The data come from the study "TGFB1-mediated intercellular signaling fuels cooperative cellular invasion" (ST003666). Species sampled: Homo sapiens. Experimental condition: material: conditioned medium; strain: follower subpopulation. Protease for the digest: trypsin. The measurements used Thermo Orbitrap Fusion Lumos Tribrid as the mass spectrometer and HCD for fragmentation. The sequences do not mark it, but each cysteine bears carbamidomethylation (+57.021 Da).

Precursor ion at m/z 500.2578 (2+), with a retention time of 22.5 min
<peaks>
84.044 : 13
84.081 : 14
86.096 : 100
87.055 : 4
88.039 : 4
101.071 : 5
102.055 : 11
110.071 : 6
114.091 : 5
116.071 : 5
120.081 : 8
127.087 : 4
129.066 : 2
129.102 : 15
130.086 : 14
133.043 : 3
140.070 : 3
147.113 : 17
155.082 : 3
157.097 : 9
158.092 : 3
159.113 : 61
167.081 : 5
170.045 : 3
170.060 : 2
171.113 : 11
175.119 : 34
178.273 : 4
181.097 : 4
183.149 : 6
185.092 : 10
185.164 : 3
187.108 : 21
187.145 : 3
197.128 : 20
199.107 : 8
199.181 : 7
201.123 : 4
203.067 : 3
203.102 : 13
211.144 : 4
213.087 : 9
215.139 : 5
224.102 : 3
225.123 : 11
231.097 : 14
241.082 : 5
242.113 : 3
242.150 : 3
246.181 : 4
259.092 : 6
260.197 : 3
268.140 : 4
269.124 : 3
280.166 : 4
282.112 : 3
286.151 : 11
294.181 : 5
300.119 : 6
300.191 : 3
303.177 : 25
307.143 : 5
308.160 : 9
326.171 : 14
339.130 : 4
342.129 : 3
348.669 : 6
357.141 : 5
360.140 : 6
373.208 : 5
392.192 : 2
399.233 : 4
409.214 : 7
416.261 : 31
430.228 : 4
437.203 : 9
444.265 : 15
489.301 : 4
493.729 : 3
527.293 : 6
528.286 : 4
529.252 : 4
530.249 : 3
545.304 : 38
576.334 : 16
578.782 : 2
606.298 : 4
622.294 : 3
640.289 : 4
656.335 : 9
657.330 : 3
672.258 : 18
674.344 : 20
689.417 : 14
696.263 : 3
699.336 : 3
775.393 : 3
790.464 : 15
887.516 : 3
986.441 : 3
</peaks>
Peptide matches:
1. [Gln->pyro-Glu]-QLTEEIQR	secure, 99%
Backbone bonds with an ion: 6 of 7
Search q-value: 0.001
Protein: Legumain (LGMN, Q99538)
Protein positions: 330-337
Organism: Homo sapiens
Precursor neutral mass: 998.501 Da
Residues the ladder does not order: Q1-L2
Marked peaks: {"175.12": "y(1)", "303.18": "y(2)", "416.26": "y(3)", "545.30": "y(4)", "674.34": "y(5)", "775.39": "y(6)", "225.12": "b(2)", "326.17": "b(3)", "158.09": "y(1)-NH3", "286.15": "y(2)-NH3", "399.23": "y(3)-NH3", "527.29": "y(4)-H2O", "656.34": "y(5)-H2O", "308.16": "b(3)-H2O", "437.20": "b(4)-H2O", "84.04": "a(1)", "197.13": "a(2)", "342.13": "int. TEE-H2O", "360.14": "int. TEE", "86.10": "Imm-L/I", "101.07": "Imm-Q", "102.06": "Imm-E"}
Probably co-isolated: IPTISTQLK/2 at m/z 500.80, with y(1) 147.11, b(2) 211.14, y(2) 260.20, y(4) 489.30, y(5) 576.33, y(6) 689.42, y(7) 790.46, y(8) 887.52